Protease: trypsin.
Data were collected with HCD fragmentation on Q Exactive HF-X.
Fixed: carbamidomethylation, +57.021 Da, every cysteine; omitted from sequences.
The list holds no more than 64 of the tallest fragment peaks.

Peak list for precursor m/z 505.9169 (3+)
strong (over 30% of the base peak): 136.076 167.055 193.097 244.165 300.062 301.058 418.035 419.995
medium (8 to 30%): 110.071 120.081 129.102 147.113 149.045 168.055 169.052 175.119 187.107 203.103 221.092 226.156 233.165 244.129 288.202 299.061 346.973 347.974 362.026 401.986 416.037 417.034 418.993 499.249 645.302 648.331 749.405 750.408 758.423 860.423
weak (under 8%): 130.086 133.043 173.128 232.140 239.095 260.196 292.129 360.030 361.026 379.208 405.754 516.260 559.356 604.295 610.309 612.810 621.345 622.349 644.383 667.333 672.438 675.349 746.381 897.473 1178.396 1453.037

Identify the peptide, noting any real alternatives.
GYALNHNATACVPK - high

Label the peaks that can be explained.
193.097: a2; 136.076: immonium Y; 244.165: y2; 129.102: y1-H2O; 221.092: b2; 110.071: immonium H; 648.331: y12²⁺; 244.129: int. ATA; 147.113: y1; 860.423: y8; 499.249: y9²⁺; 226.156: y2-H2O; 604.295: y11-NH3²⁺; 130.086: y1-NH3; 612.810: y11²⁺; 746.381: y7; 133.043: immonium C(cam); 292.129: b3; 675.349: y6

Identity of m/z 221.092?
Ion: b2. m/z: 221.092. Corresponds to the first 2 residues (GY), charge 1+.

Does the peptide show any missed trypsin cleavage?
Count: 0.

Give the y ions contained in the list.
y1, y2, y6, y7, y8, y9, y11 and y12.